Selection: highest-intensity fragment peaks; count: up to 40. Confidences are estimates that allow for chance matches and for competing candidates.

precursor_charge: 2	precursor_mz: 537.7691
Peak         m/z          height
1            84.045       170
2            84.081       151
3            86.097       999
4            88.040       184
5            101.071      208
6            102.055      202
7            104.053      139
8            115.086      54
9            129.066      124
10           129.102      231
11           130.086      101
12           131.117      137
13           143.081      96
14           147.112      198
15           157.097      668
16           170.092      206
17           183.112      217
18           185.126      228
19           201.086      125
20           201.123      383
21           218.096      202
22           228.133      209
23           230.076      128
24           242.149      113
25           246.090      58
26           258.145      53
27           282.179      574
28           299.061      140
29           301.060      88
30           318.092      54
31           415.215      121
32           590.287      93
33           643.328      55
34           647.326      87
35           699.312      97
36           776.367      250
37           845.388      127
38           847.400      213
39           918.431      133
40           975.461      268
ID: VGAAEEELQ[Deamidated]K
ID confidence: secure
Not ruled out: -
Modified residues: deamidation on Q9
Mass error: -0.4 ppm
Explained intensity: 58%
Bond coverage: 6 of 9
From protein: Ribosome-binding protein 1 (RRBP1, Q9P2E9)
Protein's organism: Homo sapiens
Precursor neutral mass: 1073.524 Da
Order taken from the database: E6-Q9
Matched peaks: y1 (147.112), y5 (647.326), y6 (776.367), y7 (847.400), y8 (918.431), y9 (975.461), b2 (157.097), b3 (228.133), y1-NH3 (130.086), y2-H2O (258.145), a2 (129.102), internal GA-CO (101.071), internal AA-CO (115.086), internal GA (129.066), internal AA (143.081), internal AE (201.086), imm E-H2O (84.045), imm K-NH3 (84.081), imm L/I (86.097), imm E (102.055)

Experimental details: This sample is of Homo sapiens origin. Sample details: method: SILAC spike-in standard, Q Exactive LC-MS/MS. Enzyme: trypsin. How were the ions fragmented? By HCD.